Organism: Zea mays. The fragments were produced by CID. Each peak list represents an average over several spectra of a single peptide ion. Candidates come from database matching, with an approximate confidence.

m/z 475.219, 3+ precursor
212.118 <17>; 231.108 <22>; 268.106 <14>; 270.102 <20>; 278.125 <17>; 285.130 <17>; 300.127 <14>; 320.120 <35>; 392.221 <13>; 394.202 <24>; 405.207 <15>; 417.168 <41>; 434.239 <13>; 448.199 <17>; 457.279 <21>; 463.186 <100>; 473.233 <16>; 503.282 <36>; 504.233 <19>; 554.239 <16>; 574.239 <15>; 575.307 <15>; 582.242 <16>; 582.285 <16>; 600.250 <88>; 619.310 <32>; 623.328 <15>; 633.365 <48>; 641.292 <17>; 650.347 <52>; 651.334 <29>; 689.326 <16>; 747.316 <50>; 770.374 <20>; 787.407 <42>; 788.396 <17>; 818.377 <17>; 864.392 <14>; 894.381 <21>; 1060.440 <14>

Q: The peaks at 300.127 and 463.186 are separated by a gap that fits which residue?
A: The difference is 163.059, which corresponds to tyrosine (Y), residue mass 163.063.

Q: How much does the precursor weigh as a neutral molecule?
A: Neutral mass = 3 × (m/z − 1.00728) = 1422.635 Da.

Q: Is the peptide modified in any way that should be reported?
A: No reportable modification.

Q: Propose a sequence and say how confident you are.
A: PGDFLFFHYSGH, probability 99%

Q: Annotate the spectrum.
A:
m/z 270.102: b3
m/z 300.127: y3
m/z 320.120: internal GDF
m/z 417.168: b4
m/z 448.199: internal FHY
m/z 463.186: y4
m/z 504.233: y8²⁺
m/z 582.242: y5-H2O
m/z 600.250: y5
m/z 747.316: y6
m/z 894.381: y7